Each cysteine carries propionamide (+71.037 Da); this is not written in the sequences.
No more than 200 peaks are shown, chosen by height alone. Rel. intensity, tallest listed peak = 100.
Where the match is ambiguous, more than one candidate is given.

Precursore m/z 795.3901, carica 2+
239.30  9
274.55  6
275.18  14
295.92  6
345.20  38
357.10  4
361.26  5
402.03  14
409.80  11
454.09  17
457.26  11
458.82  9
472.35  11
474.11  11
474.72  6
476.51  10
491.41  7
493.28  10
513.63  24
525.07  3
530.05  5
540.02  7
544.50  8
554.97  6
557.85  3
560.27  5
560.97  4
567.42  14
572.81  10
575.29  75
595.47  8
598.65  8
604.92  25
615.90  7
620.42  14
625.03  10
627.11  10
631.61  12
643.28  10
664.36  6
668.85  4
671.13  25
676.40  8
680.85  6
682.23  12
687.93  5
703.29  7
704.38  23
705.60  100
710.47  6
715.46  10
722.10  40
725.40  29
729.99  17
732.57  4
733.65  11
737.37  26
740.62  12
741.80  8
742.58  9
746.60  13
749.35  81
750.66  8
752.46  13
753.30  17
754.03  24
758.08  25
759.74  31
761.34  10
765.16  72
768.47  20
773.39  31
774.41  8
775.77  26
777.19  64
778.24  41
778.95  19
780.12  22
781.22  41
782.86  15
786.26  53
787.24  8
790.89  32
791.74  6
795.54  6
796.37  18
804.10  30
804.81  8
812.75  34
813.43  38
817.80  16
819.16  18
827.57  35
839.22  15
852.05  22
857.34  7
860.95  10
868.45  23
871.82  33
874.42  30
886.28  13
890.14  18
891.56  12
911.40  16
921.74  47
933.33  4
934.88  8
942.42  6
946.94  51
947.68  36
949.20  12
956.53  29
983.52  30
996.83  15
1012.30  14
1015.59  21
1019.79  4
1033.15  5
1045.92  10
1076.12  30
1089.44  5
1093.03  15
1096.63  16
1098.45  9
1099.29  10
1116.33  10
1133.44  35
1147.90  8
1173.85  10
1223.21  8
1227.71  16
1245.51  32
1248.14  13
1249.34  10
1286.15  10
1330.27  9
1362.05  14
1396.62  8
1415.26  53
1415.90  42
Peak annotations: y3 = 345.20, b4 = 457.26, y4 = 474.11, y10++ = 567.42, y5 = 575.29, b5 = 643.28, b6-H2O = 682.23, y6 = 704.38, precursor-H2O++ = 786.26, b8-H2O = 868.45, b8 = 886.28, y9 = 947.68, b9 = 1015.59, b10-H2O = 1098.45, y10 = 1133.44, b11 = 1245.51, b13 = 1415.90
Top candidate: EVIDWGVSETEGIR (confidence 0.99)
Mods: none
Calculated mass: 1588.7733 Da
Share of listed intensity explained: 18%
Bond coverage: 7 of 13
Source protein: Prephenate dehydrogenase (CPZ25_013970, A0A4P9CC05)
Residues: 50-63
Species: Eubacterium maltosivorans
Measured neutral mass: 1588.766 Da

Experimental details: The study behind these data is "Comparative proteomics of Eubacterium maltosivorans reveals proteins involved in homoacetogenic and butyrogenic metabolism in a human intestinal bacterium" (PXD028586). Sample species: Eubacterium maltosivorans. Protease used: trypsin. Run on LTQ Orbitrap, fragmented with CID. The fragment scans are low resolution (about ±0.5 m/z).